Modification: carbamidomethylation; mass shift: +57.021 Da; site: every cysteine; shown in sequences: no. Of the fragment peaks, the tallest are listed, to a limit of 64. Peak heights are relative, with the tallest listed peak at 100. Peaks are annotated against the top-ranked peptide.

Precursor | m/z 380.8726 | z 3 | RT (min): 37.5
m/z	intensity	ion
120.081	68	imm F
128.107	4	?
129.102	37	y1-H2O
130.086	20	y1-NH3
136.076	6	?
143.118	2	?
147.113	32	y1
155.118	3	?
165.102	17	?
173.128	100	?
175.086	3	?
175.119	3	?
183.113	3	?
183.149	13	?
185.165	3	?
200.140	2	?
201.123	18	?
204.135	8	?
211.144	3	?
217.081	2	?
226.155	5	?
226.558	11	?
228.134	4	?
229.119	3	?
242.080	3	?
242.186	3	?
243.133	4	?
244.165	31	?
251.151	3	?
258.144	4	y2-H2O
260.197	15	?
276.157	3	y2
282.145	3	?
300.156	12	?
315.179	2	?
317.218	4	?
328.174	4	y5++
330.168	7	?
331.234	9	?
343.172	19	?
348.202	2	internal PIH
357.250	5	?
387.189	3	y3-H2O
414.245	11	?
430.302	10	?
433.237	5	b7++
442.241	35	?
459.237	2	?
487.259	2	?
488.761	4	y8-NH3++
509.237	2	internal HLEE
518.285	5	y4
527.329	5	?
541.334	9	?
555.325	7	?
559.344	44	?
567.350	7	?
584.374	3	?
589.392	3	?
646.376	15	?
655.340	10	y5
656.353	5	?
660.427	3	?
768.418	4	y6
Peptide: FQPIHLEEK
Est. probability: 0.99
Mods: none; Error: -1.3 ppm; Intensity explained: 29%; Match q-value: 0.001; Source protein: Histidine ammonia-lyase (Ferpe_0368, H9UAG5); Position in protein: 187-195; Specificity: one end was not made by the enzyme

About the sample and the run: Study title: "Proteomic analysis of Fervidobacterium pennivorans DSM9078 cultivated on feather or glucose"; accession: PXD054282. Source species: Fervidobacterium pennivorans DSM 9078. Experimental condition: strain: DSM 9078; genome: CP003260. The sample was digested using trypsin. The peptides were measured on Orbitrap Exploris 480.